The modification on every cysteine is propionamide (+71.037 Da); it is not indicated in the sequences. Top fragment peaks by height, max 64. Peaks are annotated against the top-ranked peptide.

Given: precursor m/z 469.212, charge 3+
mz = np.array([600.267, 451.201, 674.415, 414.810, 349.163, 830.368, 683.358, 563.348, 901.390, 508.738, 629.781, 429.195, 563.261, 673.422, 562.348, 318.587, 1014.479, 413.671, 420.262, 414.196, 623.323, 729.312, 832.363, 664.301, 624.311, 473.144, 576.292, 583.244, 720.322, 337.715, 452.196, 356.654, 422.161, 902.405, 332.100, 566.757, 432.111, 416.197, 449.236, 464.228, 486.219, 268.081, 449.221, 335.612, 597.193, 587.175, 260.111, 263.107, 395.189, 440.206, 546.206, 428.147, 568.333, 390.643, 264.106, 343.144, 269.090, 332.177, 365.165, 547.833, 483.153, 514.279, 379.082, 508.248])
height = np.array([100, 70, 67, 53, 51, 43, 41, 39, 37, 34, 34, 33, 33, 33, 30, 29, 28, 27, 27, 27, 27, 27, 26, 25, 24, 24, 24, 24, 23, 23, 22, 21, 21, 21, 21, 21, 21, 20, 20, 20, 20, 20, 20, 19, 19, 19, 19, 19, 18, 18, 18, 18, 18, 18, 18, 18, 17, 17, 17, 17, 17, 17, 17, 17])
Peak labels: 263.11 (b_2), 349.16 (y_2), 365.17 (y_5^2), 429.20 (internal DELA), 451.20 (y_7^2), 486.22 (y_3), 563.26 (y_9-18^2), 583.24 (y_4-17), 600.27 (y_4), 629.78 (y_10^2), 729.31 (y_5), 830.37 (y_6), 901.39 (y_7), 902.41 (b_8-18), 1014.48 (y_8)
First choice: FDELATENHCR
ID confidence: secure
Molecular formula: C58H88N18O21S
Calculated mass: 1404.6092 Da
Matched intensity: 32%
Bonds covered: 9 of 10
From protein: Adenylate cyclase type 1 (ADCY1, Q08828)
Residues: 335-345
Order not fixed by the main ion series: C10-R11

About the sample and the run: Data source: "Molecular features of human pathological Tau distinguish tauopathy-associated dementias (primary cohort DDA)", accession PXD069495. This sample is of Homo sapiens origin. Sample conditions: material: cerebral cortex; clinical group: chronic traumatic encephalopathy; extract: sarkosyl-insoluble fraction. The protein sample was treated with trypsin for digestion. The measurements were made on timsTOF Pro.